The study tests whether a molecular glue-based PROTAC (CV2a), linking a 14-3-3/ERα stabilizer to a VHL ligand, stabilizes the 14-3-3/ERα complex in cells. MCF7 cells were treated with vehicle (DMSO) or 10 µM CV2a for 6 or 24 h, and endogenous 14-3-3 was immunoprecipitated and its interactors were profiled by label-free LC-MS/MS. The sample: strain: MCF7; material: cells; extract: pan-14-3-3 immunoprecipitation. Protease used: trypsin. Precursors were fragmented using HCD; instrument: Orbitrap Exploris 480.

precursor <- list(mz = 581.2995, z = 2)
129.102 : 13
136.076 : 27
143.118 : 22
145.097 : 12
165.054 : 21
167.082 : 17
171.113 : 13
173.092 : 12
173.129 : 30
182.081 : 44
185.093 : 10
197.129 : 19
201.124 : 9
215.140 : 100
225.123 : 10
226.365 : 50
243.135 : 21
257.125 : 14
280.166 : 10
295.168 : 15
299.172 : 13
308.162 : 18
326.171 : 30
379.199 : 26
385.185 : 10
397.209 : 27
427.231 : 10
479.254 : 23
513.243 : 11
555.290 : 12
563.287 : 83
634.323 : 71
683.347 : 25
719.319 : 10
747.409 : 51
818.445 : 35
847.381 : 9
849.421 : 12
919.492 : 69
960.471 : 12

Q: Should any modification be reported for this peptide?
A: Negative.

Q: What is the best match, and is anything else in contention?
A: AVQGAQQPSLY - 0.99

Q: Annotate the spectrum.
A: 182.08 [y1 +Y] | 295.17 [y2 +L] | 479.25 [y4 +PS] | 171.11 [b2 +AV] | 299.17 [b3 +Q] | 427.23 [b5 +GA] | 555.29 [b6 +Q] | 683.35 [b7 +Q] | 849.42 [b9-H2O] | 143.12 [a2] | 257.13 [internal-QGA] | 385.19 [internal-QGAQ] | 136.08 [immonium Y]

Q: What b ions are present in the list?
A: b2, b3, b5, b6 and b7.

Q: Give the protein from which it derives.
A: Protein flightless-1 homolog (FLII, Q13045), residues 1047 to 1057.

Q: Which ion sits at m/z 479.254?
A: The ion at m/z 479.254 is y4, corresponding to the last 4 residues (PSLY), charge 1+.

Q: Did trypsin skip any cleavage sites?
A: Missed sites: 0.